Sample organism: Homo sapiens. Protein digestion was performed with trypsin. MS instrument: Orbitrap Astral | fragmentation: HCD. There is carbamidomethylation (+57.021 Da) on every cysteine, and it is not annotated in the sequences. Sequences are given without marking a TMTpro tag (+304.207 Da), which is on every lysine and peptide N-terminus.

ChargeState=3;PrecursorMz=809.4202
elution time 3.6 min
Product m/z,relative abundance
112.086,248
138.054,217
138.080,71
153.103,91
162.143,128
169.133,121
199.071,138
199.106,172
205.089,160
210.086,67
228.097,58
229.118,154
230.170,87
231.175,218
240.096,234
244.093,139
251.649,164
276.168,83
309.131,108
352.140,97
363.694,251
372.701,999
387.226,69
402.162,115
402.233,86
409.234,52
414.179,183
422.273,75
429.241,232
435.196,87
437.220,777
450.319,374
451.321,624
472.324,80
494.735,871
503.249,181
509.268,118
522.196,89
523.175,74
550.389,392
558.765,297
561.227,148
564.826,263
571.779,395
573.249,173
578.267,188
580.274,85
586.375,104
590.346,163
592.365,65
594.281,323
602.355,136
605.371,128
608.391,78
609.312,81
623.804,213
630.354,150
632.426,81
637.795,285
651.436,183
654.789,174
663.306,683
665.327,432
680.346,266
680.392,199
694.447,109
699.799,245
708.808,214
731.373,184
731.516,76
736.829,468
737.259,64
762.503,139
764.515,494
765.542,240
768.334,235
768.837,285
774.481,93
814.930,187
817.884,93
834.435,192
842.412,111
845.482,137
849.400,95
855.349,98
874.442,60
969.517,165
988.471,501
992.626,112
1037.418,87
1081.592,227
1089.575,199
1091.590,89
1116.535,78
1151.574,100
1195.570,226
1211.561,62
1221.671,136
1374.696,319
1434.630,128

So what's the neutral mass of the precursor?
Take the m/z, subtract 1.00728, multiply what remains by 3, and you get 2425.239 Da.

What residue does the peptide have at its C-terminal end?
Lysine (K)

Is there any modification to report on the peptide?
Nope.

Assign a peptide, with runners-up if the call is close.
- STHNEDQASCEVLTVK, 0.99

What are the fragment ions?
- 372.701: b4²⁺
- 494.735: b6²⁺
- 437.220: b5²⁺
- 451.321: y1
- 988.471: b6
- 764.515: y4
- 550.389: y2
- 594.281: b8²⁺
- 558.765: b7²⁺
- 637.795: b9²⁺
- 363.694: b4-H2O²⁺
- 708.808: b10-H2O²⁺
- 651.436: y3
- 630.354: b3
- 602.355: a3
- 1221.671: y8-H2O
- 1434.630: b10
- 402.162: DQAS internal
- 992.626: y6
- 1116.535: b7

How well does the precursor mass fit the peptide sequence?
Compared with the calculated m/z (809.4208), the error amounts to -0.7 ppm.

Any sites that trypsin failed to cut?
Zero missed sites.